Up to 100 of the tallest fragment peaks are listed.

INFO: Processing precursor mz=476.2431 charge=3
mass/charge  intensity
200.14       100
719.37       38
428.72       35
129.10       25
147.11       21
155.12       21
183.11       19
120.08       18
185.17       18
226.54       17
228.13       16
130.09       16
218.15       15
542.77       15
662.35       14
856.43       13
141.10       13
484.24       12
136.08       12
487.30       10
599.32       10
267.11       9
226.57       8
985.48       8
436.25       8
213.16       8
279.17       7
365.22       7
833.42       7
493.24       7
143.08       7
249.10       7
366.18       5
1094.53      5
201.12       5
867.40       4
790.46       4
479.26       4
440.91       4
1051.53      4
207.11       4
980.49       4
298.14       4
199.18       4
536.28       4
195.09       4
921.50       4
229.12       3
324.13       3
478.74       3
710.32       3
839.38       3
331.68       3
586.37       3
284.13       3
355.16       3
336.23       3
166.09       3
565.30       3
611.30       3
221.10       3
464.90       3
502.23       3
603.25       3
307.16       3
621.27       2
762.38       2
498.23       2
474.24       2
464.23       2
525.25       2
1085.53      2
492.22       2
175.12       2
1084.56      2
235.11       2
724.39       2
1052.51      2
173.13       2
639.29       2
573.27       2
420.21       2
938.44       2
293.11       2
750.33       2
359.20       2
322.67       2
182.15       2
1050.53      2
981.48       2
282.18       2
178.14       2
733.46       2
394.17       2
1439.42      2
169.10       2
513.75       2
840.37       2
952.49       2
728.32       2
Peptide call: AAAYEMGFVPSRK (90%)
PTMs: none | Mass error: +0.0 ppm | Cleavages seen: 6 of 12 | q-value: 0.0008 | Residues the ladder does not order: A3-E5, G7-F8, P10-R12
Labelled peaks:
120.08 immonium F
129.10 y1-H2O
130.09 y1-NH3
136.08 immonium Y
143.08 b2
147.11 y1
487.30 y4
586.37 y5
790.46 y7
921.50 y8
Likely co-fragmented peptide: NIIVEHGPEAFAK [z=3] - y2 218.15, b2 228.13, y3 365.22, y4 436.25, y5 565.30, y6 662.35, y7 719.37, y8 856.43, y9 985.48

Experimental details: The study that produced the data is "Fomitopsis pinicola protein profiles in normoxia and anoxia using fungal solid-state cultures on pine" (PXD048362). The sample analysed here came from Fomitopsis pinicola. Digest: trypsin. Analysis was carried out on Orbitrap Exploris 480.